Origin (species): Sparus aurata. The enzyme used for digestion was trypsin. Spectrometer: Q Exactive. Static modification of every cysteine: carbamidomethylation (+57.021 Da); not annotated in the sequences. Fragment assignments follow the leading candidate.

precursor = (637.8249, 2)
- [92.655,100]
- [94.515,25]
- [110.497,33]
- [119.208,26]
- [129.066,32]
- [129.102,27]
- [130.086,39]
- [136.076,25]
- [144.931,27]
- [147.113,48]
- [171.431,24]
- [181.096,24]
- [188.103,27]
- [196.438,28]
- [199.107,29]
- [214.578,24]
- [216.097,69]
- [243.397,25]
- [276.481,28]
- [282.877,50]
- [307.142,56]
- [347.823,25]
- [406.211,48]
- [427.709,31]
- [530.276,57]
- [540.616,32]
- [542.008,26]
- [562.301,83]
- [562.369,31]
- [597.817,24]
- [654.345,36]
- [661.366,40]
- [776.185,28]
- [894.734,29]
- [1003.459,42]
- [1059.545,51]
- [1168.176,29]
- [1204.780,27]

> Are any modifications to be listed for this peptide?
No, there is none to report.

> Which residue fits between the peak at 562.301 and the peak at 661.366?
Measured gap 99.065 versus residue mass 99.068: a match to valine (V).

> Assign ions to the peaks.
y1 (147.11), y2 (307.14), y3 (406.21), y5 (562.30), y6 (661.37), y10 (1059.55), y10++ (530.28), b2 (216.10), y1-H2O (129.10), y1-NH3 (130.09), a2 (188.10)

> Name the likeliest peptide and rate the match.
TNPTEAVGVVCK [firm, 99%]

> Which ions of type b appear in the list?
b2.

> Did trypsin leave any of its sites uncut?
It has none.